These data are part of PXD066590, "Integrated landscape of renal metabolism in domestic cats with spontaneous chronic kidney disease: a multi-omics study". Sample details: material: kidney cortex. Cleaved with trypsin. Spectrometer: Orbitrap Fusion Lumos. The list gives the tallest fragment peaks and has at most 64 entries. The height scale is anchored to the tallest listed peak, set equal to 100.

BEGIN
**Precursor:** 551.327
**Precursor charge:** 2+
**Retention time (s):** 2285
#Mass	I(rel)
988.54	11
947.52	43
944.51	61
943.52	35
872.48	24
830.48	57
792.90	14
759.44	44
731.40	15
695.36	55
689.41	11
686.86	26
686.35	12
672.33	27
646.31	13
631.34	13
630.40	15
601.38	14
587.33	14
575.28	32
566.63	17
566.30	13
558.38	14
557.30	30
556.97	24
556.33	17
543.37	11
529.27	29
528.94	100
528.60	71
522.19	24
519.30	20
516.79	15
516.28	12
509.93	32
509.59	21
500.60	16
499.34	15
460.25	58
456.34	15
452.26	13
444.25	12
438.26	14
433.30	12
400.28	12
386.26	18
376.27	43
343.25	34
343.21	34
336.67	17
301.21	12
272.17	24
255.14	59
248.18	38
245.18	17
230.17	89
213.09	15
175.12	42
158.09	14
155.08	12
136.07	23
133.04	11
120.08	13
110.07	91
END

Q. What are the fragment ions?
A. y1 +R = 175.12, y2 +P = 272.17, y3 +A = 343.21, y6 +SSE = 646.31, b1 +(+229.16)-L = 343.25, b2 +L = 456.34, b3 +S = 543.37, b4 +S = 630.40, b5 +E = 759.44, b6 +A = 830.48, y1-NH3 = 158.09, y2-NH3 = 255.14, whole tag = 230.17

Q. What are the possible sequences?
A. (+229.16)-LLSSEAPR (99%)